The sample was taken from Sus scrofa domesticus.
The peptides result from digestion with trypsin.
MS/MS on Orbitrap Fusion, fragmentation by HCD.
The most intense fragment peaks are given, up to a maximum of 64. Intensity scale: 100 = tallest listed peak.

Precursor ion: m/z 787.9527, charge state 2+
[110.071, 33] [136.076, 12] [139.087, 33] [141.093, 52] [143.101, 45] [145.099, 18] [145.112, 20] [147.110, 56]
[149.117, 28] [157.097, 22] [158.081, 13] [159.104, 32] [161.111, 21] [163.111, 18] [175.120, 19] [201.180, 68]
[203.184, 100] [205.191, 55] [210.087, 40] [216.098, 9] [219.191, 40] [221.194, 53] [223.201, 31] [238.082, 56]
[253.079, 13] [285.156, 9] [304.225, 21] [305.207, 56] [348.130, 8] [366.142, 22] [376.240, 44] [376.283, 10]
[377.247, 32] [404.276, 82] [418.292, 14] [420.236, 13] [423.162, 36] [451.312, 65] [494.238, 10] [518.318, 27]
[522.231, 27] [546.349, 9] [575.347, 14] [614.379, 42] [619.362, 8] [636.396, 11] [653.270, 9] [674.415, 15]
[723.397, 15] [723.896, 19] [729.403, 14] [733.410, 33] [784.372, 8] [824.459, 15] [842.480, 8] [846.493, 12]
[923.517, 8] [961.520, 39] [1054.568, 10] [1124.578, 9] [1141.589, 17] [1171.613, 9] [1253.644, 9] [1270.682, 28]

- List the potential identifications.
  1. [iTRAQ8plex]-VNTNLDYK[iTRAQ8plex] (prob. 99%)

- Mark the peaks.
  [(136.076, "imm(Y)"), (305.207, "tag ion"), (376.283, "a1"), (404.276, "b1"), (451.312, "y1"), (518.318, "b2"), (614.379, "y2"), (619.362, "b3"), (729.403, "y3"), (733.410, "b4"), (824.459, "y4-H2O"), (842.480, "y4"), (846.493, "b5"), (961.520, "b6"), (1124.578, "b7"), (1171.613, "y7")]

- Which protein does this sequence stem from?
  Nebulin isoform 3 (A0A481BBQ7), residues 5514 to 5521; it is shared, with other genes numbering 83.

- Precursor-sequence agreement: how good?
  The mass error is -1.1 ppm, as the calculated m/z is 787.9535.

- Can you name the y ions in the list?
  y1, y2, y3, y4 and y7.

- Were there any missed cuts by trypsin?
  No missed sites.